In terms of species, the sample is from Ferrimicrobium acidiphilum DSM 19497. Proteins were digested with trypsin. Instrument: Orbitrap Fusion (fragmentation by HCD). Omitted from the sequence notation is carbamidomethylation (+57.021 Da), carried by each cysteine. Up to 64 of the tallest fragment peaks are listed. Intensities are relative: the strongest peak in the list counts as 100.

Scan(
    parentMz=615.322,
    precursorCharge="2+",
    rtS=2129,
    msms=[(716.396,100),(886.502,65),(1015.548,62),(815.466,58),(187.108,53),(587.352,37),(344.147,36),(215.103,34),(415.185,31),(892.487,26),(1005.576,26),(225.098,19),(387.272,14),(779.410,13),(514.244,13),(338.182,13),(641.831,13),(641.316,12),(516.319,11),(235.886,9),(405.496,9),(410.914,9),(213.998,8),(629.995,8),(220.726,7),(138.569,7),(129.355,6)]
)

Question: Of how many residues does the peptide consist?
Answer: 11 residues long.

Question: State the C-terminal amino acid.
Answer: That is arginine (R).

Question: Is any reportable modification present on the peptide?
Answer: The answer is no.

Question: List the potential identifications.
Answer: DVEAVEAEIVR, 99%

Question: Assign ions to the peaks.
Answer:
387.272	y_3
516.319	y_4
587.352	y_5
716.396	y_6
815.466	y_7
886.502	y_8
1015.548	y_9
215.103	b_2
344.147	b_3
415.185	b_4
187.108	a_2

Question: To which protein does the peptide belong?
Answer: L-lysine--8-amino-7-oxononanoate transaminase (bioK2, A0A0D8FS89), residues 172 to 182.

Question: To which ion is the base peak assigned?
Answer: For m/z 716.396, the assignment is y_6: the last 6 residues (EAEIVR), charge 1+.